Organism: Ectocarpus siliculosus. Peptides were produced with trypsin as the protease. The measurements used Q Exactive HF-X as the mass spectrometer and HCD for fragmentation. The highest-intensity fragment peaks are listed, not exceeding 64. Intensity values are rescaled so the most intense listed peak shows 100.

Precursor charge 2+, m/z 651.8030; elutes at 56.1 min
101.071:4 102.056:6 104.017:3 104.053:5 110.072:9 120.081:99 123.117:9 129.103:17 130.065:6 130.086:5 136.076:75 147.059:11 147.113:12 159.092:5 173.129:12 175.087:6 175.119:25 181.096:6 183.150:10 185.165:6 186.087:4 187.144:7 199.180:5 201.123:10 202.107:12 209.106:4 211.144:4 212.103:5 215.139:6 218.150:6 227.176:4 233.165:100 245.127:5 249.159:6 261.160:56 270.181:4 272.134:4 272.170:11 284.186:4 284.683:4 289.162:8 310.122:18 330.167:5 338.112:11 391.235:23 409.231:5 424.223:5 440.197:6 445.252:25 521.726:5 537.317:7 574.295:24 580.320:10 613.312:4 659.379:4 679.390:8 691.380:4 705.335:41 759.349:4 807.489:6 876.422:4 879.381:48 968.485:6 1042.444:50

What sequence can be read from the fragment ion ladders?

Precursor (2+) at m/z 651.8030: neutral mass 1301.591 Da.

y ions, from the C-terminus, starting at water plus a proton (19.018):
y1 175.119: +156.101 = R
y2 289.162: +114.043 = N
y? 445.252: +156.090 = possibly R, or G + V
y? 574.295: +129.043 = E
y? 705.335: +131.040 = M
y? 879.381: +174.046 = maybe S + S
y? 1042.444: +163.063 = Y
Going from the last y ion to the whole peptide (MH+): 260.15 = possibly F + L/I

b series, read from the N-terminus, beginning at a proton (1.007):
b2 261.160: +260.153 = possibly F + L/I
b3 424.223: +163.063 = Y

The steps fix {260.153}Y{174.046}ME{156.090}NR, where a mass stands for residues that they leave open.

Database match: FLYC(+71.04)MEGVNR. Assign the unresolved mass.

- FL: calculated 260.152, observed 260.153
- C(+71.04): calculated 174.046, observed 174.046
- GV: calculated 156.090, observed 156.090
Total: 1301.590 Da calculated, 1301.591 Da from the precursor.

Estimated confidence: strong, 90%
Assignments:
102.06: E immonium
104.05: M immonium
120.08: F immonium
136.08: Y immonium
175.12: y1
233.17: a2
261.16: b2
272.13: y2-NH3
289.16: y2
424.22: b3
440.20: y7(2+)
445.25: y4
521.73: y8(2+)
574.30: y5
705.34: y6
879.38: y7
1042.44: y8